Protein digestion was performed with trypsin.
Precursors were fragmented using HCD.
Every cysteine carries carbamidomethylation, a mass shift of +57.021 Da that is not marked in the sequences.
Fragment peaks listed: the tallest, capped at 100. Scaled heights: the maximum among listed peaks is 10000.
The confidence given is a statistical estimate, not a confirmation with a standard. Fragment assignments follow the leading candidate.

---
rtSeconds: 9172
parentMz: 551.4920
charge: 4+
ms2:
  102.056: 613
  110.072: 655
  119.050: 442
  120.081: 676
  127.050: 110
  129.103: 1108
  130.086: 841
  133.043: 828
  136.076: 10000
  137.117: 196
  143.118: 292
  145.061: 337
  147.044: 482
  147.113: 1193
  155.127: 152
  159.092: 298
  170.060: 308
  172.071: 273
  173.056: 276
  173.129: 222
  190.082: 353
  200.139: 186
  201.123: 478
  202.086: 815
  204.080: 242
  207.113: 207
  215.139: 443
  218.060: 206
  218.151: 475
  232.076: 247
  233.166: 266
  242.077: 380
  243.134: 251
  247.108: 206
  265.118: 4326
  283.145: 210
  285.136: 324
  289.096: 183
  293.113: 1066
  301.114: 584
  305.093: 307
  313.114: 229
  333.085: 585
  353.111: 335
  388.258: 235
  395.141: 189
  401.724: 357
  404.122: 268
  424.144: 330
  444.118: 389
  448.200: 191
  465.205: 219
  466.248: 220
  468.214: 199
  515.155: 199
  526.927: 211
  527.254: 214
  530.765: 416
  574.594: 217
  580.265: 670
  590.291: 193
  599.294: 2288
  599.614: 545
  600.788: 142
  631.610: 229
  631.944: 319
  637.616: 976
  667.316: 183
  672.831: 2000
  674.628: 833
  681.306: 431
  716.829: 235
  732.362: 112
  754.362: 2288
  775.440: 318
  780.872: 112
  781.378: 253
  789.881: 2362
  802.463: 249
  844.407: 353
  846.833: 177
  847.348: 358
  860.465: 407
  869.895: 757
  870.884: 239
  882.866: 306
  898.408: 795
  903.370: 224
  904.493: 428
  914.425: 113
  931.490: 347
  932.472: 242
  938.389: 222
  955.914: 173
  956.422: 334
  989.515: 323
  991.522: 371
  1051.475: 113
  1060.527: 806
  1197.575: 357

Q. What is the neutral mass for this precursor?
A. (m/z − 1.00728) × 4 = 2201.939 Da.

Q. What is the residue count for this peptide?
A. Peptide length = 18 residues.

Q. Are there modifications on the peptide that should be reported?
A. Yes, this peptide has deamidation on N3.

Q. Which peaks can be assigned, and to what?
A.
ion	m/z
Imm-E	102.056
Imm-H	110.072
Imm-F	120.081
y1-H2O	129.103
y1-NH3	130.086
Imm-C(cam)	133.043
Imm-Y	136.076
int. N(+0.98)G-CO	145.061
y1	147.113
int. N(+0.98)G	173.056
y2-H2O	200.139
y2-NH3	201.123
int. CA-CO	204.080
int. GC	218.060
y2	218.151
int. CA	232.076
a2	265.118
int. FH	285.136
int. GCA	289.096
b2	293.113
int. N(+0.98)GC	333.085
y4	388.258
int. CAY	395.141
y7++	401.724
int. N(+0.98)GCA	404.122
int. YFH	448.200
y8++	466.248
y13+++	526.927
y9++	530.765
y14+++	580.265
y10-H2O++	590.291
y10++	599.294
y16+++	637.616
y11++	672.831
y12++	754.362
y13-H2O++	780.872
y13-NH3++	781.378
y13++	789.881
y14++	869.895
y15++	898.408
y8	931.490
y16++	955.914
y16++ 13C	956.422
y9	1060.527
y10	1197.575

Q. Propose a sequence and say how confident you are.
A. {"YEN(+0.98)GCAYFHEEEREGLAK": "high, 99%"}

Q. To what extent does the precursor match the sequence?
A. We calculate m/z 551.4904, so the error is +2.9 ppm.

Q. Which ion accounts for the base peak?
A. Peak m/z 136.076 -> Imm-Y: the immonium ion of tyrosine.